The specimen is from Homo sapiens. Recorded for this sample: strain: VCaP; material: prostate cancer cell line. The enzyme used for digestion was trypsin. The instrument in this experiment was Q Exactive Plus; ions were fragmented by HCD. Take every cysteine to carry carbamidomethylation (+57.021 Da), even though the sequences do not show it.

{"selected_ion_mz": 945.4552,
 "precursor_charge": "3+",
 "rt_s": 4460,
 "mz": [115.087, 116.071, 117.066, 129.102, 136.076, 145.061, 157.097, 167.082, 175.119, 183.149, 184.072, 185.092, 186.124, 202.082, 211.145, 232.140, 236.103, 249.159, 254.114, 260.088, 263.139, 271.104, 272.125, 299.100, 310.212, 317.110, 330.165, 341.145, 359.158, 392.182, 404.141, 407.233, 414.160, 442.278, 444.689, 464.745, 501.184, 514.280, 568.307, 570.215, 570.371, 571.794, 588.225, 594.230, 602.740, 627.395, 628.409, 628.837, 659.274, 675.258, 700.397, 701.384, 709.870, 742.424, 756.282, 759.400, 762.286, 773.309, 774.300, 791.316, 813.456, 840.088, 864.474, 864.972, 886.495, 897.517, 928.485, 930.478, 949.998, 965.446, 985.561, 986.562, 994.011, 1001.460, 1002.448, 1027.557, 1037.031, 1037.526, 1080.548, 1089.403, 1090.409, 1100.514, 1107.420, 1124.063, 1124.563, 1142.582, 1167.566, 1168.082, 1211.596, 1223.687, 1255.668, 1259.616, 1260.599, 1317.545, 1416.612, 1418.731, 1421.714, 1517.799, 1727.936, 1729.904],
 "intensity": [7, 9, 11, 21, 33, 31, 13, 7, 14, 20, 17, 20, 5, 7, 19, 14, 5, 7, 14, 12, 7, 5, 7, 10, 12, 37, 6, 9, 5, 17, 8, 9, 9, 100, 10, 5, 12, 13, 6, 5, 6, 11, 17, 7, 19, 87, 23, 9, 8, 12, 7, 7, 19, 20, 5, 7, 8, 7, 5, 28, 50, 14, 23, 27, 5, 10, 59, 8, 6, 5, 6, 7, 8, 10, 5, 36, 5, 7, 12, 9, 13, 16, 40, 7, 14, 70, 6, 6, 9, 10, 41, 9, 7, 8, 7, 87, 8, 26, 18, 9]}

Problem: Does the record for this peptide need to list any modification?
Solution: Yes, the peptide is modified: deamidation on N23.

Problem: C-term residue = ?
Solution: R = arginine.

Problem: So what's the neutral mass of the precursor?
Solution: 2833.344 Da, found by subtracting 1.00728 from the m/z and multiplying the difference by 3.

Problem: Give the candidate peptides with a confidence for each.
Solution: GSGDPSSSSSSGNPLVYLDVDAN[Deamidated]GKPLGR
Assignment confidence: 99%
Lower-ranked matches: none close

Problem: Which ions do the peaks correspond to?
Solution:
117.066 → a2
136.076 → Imm-Y
145.061 → b2
157.097 → internal-PS-CO
167.082 → internal-PS-H2O
175.119 → y1
183.149 → internal-PL-CO
184.072 → b3-H2O
185.092 → internal-PS
186.124 → internal-GK
202.082 → b3
211.145 → internal-PL
232.140 → y2
254.114 → internal-PSS-H2O
260.088 → internal-SGD
263.139 → internal-VY
272.125 → internal-PSS
299.100 → b4-H2O
310.212 → internal-PLV
317.110 → b4
359.158 → internal-PSSS
392.182 → internal-YLD
407.233 → y8++
414.160 → b5
442.278 → y4
464.745 → y9++
514.280 → y10++
570.215 → b7-H2O
570.371 → y5
571.794 → y11++
588.225 → b7
627.395 → y6
675.258 → b8
701.384 → internal-PLVYLD
709.870 → y13++
742.424 → y7
759.400 → y14++
762.286 → b9
813.456 → y8
864.474 → y16++
864.972 → y16++ isotope
928.485 → y9
949.998 → y18++
1027.557 → y10
1037.031 → y20++
1037.526 → y20++ isotope
1080.548 → y21++
1089.403 → b13-H2O
1090.409 → b13-NH3
1107.420 → b13
1124.063 → y22++
1124.563 → y11-H2O
1142.582 → y11
1167.566 → y23++
1255.668 → y12
1259.616 → y25++
1317.545 → b15
1416.612 → b16
1418.731 → y13
1517.799 → y14
1727.936 → y16

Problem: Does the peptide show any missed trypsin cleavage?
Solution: Missed sites: 0.